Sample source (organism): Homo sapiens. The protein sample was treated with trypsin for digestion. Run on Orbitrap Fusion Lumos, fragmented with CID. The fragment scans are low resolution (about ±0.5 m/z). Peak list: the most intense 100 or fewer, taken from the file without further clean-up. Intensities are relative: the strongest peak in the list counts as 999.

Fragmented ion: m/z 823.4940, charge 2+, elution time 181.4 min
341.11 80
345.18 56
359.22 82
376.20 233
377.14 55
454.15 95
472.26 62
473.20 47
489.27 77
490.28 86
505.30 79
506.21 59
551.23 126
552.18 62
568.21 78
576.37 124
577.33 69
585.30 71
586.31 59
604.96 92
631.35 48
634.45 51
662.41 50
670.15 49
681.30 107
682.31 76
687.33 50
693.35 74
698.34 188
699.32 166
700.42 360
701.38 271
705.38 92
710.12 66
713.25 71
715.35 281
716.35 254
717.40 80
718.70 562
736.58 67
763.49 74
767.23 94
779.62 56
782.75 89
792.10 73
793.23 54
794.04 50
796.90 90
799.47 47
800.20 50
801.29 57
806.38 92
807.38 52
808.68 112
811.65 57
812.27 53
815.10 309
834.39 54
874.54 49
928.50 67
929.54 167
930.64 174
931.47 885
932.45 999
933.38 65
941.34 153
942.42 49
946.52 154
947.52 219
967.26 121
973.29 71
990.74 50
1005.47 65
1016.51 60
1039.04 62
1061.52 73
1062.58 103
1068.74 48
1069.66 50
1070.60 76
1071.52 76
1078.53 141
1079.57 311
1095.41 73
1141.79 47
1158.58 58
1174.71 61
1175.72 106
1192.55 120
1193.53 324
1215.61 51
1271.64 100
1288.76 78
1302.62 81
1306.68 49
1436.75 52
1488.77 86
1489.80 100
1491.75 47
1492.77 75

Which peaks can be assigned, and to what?
376.20 [y1], 489.27 [y2], 576.37 [y3], 705.38 [y4], 946.52 [y6], 1061.52 [y7], 1174.71 [y8], 359.22 [b1], 585.30 [b3], 700.42 [b4], 1070.60 [b7], 687.33 [y4-H2O], 928.50 [y6-H2O], 929.54 [y6-NH3], 454.15 [b2-H2O], 377.14 [y1 isotope]

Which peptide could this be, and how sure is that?
(+229.16)-EILDQLESLK(+229.16)
How sure: firm

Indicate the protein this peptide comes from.
Centrosomal protein of 63 kDa (CEP63, Q96MT8), residues 461 to 470.

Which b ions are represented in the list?
b1, b3, b4 and b7.